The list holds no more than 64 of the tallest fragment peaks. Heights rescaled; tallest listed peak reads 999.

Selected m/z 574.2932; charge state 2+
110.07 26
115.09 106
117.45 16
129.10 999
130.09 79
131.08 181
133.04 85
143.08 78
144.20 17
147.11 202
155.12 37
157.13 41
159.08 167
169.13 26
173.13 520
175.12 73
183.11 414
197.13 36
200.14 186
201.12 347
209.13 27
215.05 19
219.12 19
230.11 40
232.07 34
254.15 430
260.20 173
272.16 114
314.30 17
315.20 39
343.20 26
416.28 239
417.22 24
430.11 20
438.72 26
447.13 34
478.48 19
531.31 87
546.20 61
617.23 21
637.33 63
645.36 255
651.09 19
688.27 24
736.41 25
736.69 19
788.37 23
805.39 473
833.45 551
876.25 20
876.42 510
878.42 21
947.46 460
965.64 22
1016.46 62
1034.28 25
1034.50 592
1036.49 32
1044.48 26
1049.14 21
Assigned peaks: 115.09 is internal AA-CO | 129.10 is y1-H2O | 130.09 is y1-NH3 | 131.08 is internal SA-CO | 133.04 is Imm-C(cam) | 143.08 is internal AA | 147.11 is y1 | 159.08 is internal SA | 173.13 is a2 | 183.11 is b2-H2O | 201.12 is b2 | 230.11 is internal SAA | 232.07 is internal AC[+57.0215] | 254.15 is b3-H2O | 260.20 is y2 | 272.16 is b3 | 343.20 is b4 | 416.28 is y4 | 447.13 is internal C[+57.0215]NDG | 531.31 is y5 | 645.36 is y6 | 876.42 is y8 | 947.46 is y9 | 1034.50 is y10
Peptide candidates:
* ISAAC[+57.0215]NDGVLK (0.99)
Precursor error: +1.3 ppm
Matched intensity: 74%
Organism: Arabidopsis thaliana
Precursor neutral mass: 1146.572 Da
Order taken from the database: G8-V9

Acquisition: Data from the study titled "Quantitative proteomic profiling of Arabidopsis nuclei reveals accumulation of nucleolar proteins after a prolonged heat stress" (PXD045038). The analysed material came from Arabidopsis thaliana. Sample details: strain: Col-0; material: seedling nuclei; time: 15-day-old seedlings; medium: MS medium with 1% sucrose; extract: nuclear protein extract. The proteins were cleaved with trypsin. The instrument used was Q Exactive Plus.